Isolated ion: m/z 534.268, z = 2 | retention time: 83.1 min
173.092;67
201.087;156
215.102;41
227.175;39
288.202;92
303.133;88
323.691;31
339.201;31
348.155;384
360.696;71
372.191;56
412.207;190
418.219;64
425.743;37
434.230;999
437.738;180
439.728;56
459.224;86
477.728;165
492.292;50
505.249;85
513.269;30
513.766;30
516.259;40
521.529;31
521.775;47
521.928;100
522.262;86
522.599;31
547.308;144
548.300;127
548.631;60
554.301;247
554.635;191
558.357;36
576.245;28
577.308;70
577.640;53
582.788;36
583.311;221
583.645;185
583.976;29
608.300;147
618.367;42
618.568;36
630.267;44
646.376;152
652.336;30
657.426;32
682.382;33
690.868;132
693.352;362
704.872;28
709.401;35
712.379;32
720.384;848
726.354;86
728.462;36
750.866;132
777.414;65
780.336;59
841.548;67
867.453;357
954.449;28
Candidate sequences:
* AEFPMGFLR (likely)
Fragment ions: {"y2": 288.202, "y4": 492.292, "y6": 720.384, "y6++": 360.696, "y7": 867.453, "y7++": 434.230, "b2": 201.087, "b3": 348.155, "b5": 576.245, "b7": 780.336, "a2": 173.092}

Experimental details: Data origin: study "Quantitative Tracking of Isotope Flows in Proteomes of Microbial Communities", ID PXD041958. The study develops a proteomic stable isotope probing method that identifies and quantifies 15N incorporation into thousands of proteins from microbial community samples. It was validated with acid mine drainage biofilm standards of known 15N enrichment and then used to follow 15N flow from established into regrowing biofilms over time. These runs are repeat injections of one dynamic SIP sample at the first time point. Sample conditions: organism: acid mine drainage microbial community; material: biofilm; time: time point 0; setting: laboratory bioreactor, 40 °C, aerobic. Digestion of the proteins employed trypsin. For these measurements the instrument was LTQ Orbitrap Velos and fragmentation was done by CID.